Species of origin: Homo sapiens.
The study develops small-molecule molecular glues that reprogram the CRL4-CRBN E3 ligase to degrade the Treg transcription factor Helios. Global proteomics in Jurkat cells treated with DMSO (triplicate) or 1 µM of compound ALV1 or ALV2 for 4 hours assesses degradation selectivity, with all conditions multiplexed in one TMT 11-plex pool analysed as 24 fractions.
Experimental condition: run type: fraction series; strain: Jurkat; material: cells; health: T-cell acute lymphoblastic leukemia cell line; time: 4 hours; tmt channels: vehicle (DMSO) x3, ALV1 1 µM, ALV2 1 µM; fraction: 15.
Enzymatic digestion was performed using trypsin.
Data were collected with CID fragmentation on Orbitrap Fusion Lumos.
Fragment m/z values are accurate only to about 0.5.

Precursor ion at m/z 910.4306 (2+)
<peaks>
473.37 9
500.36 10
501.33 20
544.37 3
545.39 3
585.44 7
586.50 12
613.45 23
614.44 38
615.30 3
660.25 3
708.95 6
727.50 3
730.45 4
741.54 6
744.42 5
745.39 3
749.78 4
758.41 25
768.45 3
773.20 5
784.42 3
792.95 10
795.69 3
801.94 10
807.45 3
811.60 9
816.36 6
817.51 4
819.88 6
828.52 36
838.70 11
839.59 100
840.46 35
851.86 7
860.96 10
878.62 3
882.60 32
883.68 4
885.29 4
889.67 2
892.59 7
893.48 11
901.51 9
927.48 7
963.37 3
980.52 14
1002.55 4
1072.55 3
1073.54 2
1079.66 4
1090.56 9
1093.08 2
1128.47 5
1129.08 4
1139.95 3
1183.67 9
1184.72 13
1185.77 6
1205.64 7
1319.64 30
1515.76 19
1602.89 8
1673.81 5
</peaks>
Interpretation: [TMT6plex]-C[Carbamidomethyl]FGFVSYDNPVSAQ
ID confidence: 0.99
PTMs: a TMT 6/10/11-plex tag on the N-terminus and carbamidomethylation on C1
Calculated monoisotopic mass: 1818.8450 Da
Backbone bonds with an ion: 9 of 13
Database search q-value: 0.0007
Neutral mass: 1818.847 Da
Order not fixed by the main ion series: C1-F4, P10-V11
Annotation:
m/z 501.33: y5
m/z 730.45: y7
m/z 741.54: b4
m/z 893.48: y8
m/z 901.51: parent-H2O++
m/z 927.48: b6
m/z 963.37: y9-NH3
m/z 980.52: y9
m/z 1072.55: b7-H2O
m/z 1079.66: y10
m/z 1090.56: b7
m/z 1205.64: b8
m/z 1319.64: b9
m/z 1515.76: b11
m/z 1602.89: b12
m/z 1673.81: b13